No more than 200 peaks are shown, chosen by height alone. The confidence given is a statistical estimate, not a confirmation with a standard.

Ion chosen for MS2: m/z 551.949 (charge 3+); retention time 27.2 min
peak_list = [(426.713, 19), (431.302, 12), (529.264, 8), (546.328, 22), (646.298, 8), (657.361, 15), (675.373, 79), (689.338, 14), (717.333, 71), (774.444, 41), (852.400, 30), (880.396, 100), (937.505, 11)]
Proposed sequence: SERWSAYVEDGKVK
Conf.: 90%
Alternatives: none
Molecular formula: C73H112N20O24; Calculated monoisotopic mass: 1652.8158 Da; Matched intensity: 94%
Peak labels:
b7: 880.40
y6: 675.37
b6: 717.33
y7: 774.44
a7: 852.40
y5: 546.33
y6-H2O: 657.36
a6: 689.34
y4: 431.30
y8: 937.51
b5: 646.30

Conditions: The analysed material came from Arabidopsis thaliana. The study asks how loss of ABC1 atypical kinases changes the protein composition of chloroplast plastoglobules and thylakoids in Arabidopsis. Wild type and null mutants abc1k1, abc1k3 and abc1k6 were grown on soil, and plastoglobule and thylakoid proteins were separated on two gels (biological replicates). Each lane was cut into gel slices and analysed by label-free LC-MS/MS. Experimental condition: strain: Col-0; time: 2.5 weeks growth; medium: soil, 16 hour photoperiod. Proteins were proteolysed with trypsin. Spectra were acquired on Q Exactive.